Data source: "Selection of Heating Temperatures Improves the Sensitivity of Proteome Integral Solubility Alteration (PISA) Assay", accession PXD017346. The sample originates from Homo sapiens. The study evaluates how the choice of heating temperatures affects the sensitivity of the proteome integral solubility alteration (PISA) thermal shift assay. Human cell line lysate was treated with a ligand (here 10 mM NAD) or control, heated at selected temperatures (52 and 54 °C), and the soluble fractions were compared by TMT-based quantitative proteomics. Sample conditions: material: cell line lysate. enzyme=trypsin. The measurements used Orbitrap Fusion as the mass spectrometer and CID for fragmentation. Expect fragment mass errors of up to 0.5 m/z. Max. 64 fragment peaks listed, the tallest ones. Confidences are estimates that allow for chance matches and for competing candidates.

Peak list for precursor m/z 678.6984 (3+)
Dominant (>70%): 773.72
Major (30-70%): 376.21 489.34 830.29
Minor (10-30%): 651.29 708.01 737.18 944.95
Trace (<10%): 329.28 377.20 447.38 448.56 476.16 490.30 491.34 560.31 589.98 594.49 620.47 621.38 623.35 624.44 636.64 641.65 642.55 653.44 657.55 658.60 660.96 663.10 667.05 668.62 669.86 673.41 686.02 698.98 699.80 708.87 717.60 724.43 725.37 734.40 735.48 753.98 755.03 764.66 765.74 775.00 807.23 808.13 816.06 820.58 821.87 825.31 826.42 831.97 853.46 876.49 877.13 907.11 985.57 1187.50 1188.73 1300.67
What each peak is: {"y1 +K[+229.1629]": 376.21, "y2 +L": 489.34, "y3 +M": 620.47, "y4 +N": 734.40, "y12^2": 853.46, "b1 +[+229.1629]-V": 329.28, "b2 +F": 476.16, "b3 +F": 623.35, "b4 +T": 724.43, "b5 +T": 825.31, "b6 +C[+57.0215]": 985.57, "b8 +SD": 1187.50, "b9 +L": 1300.67, "b9^2": 651.29, "b10^2 +N": 708.01, "b11^2 +M": 773.72, "b12^2 +L": 830.29, "y1 iso1": 377.20, "y2 iso1": 490.30, "y3 iso1": 621.38, "b3 iso1": 624.44, "b4 iso1": 725.37, "y4 iso1": 735.48}
Plausible peptides:
* [+229.1629]-VFFTTC[+57.0215]SDLNMLK[+229.1629] - 0.99
Mods: a TMT 6/10/11-plex tag on the N-terminus, carbamidomethylation on C6 and a TMT 6/10/11-plex tag on K13
Formula: C86[13C]8H150N18[15N]2O25S2
Monoisotopic mass: 2033.0732 Da
Precursor mass error: +0.1 ppm
Share of listed intensity explained: 64%
Protein: U6 snRNA (guanine-N(2))-methyltransferase THUMPD2 (THUMPD2, Q9BTF0)
Position in protein: 50-62
Observed mass: 2033.073 Da
Stretches of unproven order: S7-D8